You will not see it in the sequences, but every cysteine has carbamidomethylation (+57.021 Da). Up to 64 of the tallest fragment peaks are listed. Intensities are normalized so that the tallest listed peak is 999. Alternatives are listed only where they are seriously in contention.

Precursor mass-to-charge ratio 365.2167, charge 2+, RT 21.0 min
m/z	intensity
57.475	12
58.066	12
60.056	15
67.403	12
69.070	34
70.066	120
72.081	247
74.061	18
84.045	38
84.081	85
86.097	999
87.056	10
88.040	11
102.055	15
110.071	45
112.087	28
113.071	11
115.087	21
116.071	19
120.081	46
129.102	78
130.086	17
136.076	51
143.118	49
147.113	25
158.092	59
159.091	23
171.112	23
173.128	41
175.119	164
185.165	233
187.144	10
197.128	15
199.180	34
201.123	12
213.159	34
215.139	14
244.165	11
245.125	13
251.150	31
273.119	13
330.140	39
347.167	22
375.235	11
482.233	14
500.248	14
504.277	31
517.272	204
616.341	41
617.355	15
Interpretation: LVGLGDR
Certainty: 85%
Other possibilities: something else [15%]
Molecular formula: C31H56N10O10 | Precursor error: +1.0 ppm | Bonds covered: 4 of 6 | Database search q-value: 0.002 | Precursor neutral mass: 728.419 Da
Matched peaks:
imm. V: 72.081
imm. L/I: 86.097
imm. D: 88.040
imm. R-NH3: 112.087
internal GL-CO: 143.118
y1-NH3: 158.092
internal GL: 171.112
y1: 175.119
a2: 185.165
b2: 213.159
y2-NH3: 273.119
y3-NH3: 330.140
y3: 347.167
y5-NH3: 500.248
y5: 517.272
y6: 616.341

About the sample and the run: The sample was digested using trypsin. Fragmentation mode: HCD.